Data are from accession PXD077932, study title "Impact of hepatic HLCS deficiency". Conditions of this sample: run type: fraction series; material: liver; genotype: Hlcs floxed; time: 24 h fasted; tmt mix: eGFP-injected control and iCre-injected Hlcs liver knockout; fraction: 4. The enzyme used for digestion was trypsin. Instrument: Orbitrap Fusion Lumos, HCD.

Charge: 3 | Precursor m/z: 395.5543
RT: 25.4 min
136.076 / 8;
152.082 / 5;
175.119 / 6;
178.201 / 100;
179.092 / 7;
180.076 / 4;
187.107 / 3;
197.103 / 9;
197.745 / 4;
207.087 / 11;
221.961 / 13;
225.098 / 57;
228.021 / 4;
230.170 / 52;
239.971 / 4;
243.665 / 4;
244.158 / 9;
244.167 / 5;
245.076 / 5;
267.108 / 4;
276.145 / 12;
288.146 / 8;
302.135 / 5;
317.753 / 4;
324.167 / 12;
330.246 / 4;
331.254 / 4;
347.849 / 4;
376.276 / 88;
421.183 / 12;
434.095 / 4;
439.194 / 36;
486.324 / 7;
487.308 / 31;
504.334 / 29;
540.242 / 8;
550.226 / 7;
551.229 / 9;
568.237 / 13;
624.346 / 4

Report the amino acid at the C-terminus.
K, lysine.

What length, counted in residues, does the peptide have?
A total of 8 residues.

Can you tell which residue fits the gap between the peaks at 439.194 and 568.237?
Between the peaks lies a gap of 129.043, matching glutamate (E), for which the residue mass is 129.043.

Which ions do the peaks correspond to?
- int(SV), 187.107
- a(2), 197.103
- b(2)-H2O, 207.087
- b(2), 225.098
- whole tag, 230.170
- y(2)-NH3 2+, 244.158
- int(DE), 245.076
- int(SVD), 302.135
- b(3), 324.167
- y(1), 376.276
- b(4)-H2O, 421.183
- b(4), 439.194
- y(2)-H2O, 486.324
- y(2)-NH3, 487.308
- y(2), 504.334
- a(5), 540.242
- b(5)-H2O, 550.226
- b(5), 568.237

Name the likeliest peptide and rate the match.
HSVDELQK[TMT6plex] (prob. 99%)

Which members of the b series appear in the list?
b2, b3, b4 and b5.